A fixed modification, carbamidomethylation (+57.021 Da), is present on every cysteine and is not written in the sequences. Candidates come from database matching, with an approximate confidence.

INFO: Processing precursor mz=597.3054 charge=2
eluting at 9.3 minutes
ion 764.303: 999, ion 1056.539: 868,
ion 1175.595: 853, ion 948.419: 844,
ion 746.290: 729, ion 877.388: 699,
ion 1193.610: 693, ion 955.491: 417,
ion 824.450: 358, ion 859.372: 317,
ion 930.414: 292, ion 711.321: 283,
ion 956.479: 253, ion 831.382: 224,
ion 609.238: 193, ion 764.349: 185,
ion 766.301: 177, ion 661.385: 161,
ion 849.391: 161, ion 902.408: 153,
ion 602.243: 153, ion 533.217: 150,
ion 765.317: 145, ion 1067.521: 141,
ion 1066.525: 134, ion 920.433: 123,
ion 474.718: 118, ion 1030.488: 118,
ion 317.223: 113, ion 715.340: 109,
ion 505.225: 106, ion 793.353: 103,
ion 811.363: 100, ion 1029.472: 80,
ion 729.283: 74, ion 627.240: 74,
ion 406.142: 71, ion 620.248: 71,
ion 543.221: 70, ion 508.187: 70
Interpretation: HTMYSSGIAVK, firm, 99%
Modifications: none; Chemical formula: C52H84N14O16S; Intensity explained: 61%; Backbone bonds with an ion: 8 of 10; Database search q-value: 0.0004; Precursor neutral mass: 1192.596 Da; Order not shown by the fragments: S6-G7, V10-K11
Peak identities:
b9++: 474.718
a4: 505.225
b4: 533.217
b5-H2O: 602.243
b5: 620.248
y7: 661.385
b7-H2O: 746.290
b7: 764.303
y8: 824.450
a8: 849.391
b8-H2O: 859.372
b8: 877.388
a9: 920.433
b9-H2O: 930.414
b9: 948.419
y9: 955.491
b10-H2O: 1029.472
y10: 1056.539

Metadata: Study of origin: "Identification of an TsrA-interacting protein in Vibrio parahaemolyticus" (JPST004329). Sample conditions: organism: Vibrio parahaemolyticus; strain: RIMD2210633. Proteolytic enzyme: trypsin.